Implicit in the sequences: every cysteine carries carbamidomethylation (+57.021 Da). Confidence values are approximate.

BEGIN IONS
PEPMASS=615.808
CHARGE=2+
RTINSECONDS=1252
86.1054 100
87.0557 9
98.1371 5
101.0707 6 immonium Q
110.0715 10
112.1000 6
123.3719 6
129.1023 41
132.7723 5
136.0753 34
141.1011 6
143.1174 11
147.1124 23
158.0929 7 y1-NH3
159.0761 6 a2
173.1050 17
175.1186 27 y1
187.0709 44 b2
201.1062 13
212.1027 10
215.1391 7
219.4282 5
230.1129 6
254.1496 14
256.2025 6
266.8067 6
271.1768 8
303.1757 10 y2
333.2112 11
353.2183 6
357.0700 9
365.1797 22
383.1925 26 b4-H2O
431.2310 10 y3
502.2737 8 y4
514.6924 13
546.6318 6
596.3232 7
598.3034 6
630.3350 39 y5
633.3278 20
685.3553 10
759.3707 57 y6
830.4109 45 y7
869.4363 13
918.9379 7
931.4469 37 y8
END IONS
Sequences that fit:
#1 EGLTAEQAQQR	0.99
Elemental formula: C49H83N17O20
Calculated mass: 1229.6000 Da

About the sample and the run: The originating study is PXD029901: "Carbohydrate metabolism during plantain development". Biological source: Musa AAB Group. The sample: material: fruit pulp; extract: phenol extraction, ammonium acetate precipitation, tryptic digest. Protease used: trypsin. Instrument | Q Exactive.